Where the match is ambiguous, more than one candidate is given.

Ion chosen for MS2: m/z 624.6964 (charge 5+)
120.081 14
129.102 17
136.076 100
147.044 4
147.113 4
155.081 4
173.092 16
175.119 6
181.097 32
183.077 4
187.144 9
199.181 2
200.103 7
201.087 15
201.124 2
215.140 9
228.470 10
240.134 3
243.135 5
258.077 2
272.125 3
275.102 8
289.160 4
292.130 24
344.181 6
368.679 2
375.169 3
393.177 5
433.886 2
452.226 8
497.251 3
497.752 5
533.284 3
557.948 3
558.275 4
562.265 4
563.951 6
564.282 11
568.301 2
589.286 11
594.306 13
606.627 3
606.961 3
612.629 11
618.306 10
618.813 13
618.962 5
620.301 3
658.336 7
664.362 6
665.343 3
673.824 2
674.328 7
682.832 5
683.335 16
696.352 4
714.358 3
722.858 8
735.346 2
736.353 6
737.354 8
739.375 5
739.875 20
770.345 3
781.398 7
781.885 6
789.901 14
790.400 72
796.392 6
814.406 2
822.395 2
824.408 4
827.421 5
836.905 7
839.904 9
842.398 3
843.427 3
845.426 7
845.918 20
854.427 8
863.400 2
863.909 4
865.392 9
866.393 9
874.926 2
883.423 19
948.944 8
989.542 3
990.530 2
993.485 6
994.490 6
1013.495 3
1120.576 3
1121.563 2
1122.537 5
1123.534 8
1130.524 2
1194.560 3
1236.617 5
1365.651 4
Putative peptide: AEAQPVHQAYQMSSFEQPFRAPYHGSR (confidence 90%)
Chemical formula: C138H199N41O41S; Intensity explained: 29%; Precursor neutral mass: 3118.446 Da
Assigned peaks:
120.081	imm F
136.076	imm Y
173.092	a2
175.119	y1
183.077	b2-18
201.087	b2
272.125	b3
533.284	int. PVHQA
589.286	y15^3
594.306	y10^2
658.336	y11^2
722.858	y12^2
796.392	y13^2
839.904	y14^2
883.423	y15^2
948.944	y16^2
Likely co-fragmented peptide: YQTLELEKEFHYNR/3 at m/z 623.98, with y2 289.160, b2 292.130, b3 393.177, y3 452.226, y5 736.353, y6 865.392, y7 993.485, y8 1122.537

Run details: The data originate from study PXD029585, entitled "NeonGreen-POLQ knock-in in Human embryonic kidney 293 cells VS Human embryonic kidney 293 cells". Organism of origin: Homo sapiens. Sample details: strain: HEK-293T; material: nuclear extract; extract: mNeonGreen-Trap immunoprecipitation. Digestion: trypsin. These are HCD spectra acquired on Orbitrap Exploris 480.